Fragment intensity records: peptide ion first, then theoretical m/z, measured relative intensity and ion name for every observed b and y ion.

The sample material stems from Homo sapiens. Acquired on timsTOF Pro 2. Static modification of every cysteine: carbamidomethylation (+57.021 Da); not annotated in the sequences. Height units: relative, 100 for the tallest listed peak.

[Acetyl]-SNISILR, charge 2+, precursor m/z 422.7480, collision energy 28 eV
244.093;31 [b2]
288.203;34 [y2]
401.287;100 [y3]
444.209;43 [b4]
557.293;22 [b5]
601.403;97 [y5]
670.377;39 [b6]
715.446;34 [y6]

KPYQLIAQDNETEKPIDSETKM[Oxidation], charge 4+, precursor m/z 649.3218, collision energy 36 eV
294.148;42 [y2]
372.226;90 [b6++]
389.218;47 [b3]
395.196;46 [y3]
468.721;56 [y8++]
471.774;47 [b8++]
517.277;41 [b4]
524.238;29 [y4]
532.768;44 [y9++]
586.309;31 [b10++]
597.290;98 [y10++]
611.271;64 [y5]
630.361;69 [b5]
647.813;46 [y11++]
726.297;58 [y6]
743.445;29 [b6]
769.356;42 [y13++]
814.482;89 [b7]
826.870;41 [y14++]
839.382;57 [y7]
890.899;40 [y15++]
926.417;47 [y16++]
936.434;100 [y8]
942.541;33 [b8]
1057.568;22 [b9]
1064.529;24 [y9]
1103.531;34 [y19++]
1193.572;25 [y10]
1294.620;28 [y11]
1300.653;11 [b11]

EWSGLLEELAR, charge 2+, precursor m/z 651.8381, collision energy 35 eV
316.129;100 [b2]
573.267;37 [b5]
617.325;19 [y5]
730.409;39 [y6]
843.493;29 [y7]
900.515;42 [y8]
987.547;42 [y9]

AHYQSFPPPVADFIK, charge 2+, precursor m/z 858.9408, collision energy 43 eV
372.167;100 [b3]
407.265;48 [y3]
500.225;69 [b4]
593.329;11 [y5]
734.326;97 [b6]
831.378;13 [b7]
886.503;55 [y8]
983.556;60 [y9]
1130.625;88 [y10]
1195.589;38 [b11]
1217.656;21 [y11]
1345.715;77 [y12]
1508.778;91 [y13]

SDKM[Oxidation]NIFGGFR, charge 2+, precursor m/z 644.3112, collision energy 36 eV
379.209;89 [y3]
436.230;86 [y4]
478.197;73 [b4]
583.299;45 [y5]
592.240;100 [b5]
696.383;46 [y6]
705.324;82 [b6]
810.426;78 [y7]
852.392;83 [b7]
957.461;46 [y8]
1085.556;60 [y9]